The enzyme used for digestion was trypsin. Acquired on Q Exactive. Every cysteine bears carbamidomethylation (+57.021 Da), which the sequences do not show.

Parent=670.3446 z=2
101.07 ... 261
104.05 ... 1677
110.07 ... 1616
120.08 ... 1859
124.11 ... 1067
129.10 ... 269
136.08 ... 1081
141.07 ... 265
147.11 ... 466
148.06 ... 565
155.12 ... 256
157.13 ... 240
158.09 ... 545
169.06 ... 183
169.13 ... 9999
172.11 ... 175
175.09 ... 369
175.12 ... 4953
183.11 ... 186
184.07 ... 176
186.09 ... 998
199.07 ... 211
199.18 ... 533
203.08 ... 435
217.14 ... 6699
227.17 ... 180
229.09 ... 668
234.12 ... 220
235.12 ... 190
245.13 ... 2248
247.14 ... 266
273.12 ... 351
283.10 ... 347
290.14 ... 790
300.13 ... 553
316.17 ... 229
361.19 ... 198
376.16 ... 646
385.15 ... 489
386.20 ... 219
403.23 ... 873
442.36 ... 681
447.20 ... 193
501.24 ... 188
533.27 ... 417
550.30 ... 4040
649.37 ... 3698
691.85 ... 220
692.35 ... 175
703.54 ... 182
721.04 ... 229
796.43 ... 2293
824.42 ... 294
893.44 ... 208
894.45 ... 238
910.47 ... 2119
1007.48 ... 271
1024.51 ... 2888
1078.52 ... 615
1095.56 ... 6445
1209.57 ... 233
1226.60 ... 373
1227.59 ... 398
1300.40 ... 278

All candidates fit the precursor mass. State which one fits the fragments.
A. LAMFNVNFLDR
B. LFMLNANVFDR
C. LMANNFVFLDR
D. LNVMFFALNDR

C
Matched ions (b and y): 7 for A, 4 for B, 12 for C and 3 for D.

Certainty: firm
Fragment ions: 104.05: immonium M; 120.08: immonium F; 158.09: y1-NH3; 175.09: MA-CO internal; 175.12: y1; 186.09: AN internal; 203.08: MA internal; 217.14: a2; 229.09: NN internal; 245.13: b2; 247.14: FV internal; 273.12: y2-NH3; 290.14: y2; 300.13: ANN internal; 316.17: b3; 361.19: NFV internal; 376.16: NNF internal; 386.20: y3-NH3; 403.23: y3; 533.27: y4-NH3; 550.30: y4; 649.37: y5; 796.43: y6; 893.44: y7-NH3; 910.47: y7; 1007.48: y8-NH3; 1024.51: y8; 1078.52: y9-NH3; 1095.56: y9; 1209.57: y10-NH3; 1226.60: y10